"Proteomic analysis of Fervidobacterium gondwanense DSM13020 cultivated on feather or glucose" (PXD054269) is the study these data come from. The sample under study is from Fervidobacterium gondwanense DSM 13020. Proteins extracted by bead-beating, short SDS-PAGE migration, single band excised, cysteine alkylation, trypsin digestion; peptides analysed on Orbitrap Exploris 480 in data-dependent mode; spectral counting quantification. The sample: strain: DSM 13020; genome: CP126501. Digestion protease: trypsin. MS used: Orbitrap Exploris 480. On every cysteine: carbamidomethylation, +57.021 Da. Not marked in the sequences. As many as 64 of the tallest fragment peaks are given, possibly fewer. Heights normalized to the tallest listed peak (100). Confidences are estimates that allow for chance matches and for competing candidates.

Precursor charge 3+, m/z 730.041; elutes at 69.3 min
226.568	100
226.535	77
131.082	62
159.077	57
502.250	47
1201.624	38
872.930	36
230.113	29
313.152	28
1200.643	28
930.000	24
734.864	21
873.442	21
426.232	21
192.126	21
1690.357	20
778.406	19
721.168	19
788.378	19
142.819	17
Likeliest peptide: SAATLGGWMLGINKNATPEEK
Certainty: highly likely, 90%
Modified residues: none
Elemental formula: C95H154N26O31S
Calculated monoisotopic mass: 2187.0994 Da
Bond coverage: 5 of 20
From protein: Carbohydrate ABC transporter substrate-binding protein, CUT1 family (SAMN02745226_00049, A0A1M7RR52)
Precursor neutral mass: 2187.101 Da
Order taken from the database: S1-A2, T4-L5, G6-K14, N15-T17, P18-K21
What each peak is: 502.250 y4; 788.378 y7; 872.930 y16++; 159.077 b2; 230.113 b3; 313.152 b4-H2O; 426.232 b5-H2O; 131.082 a2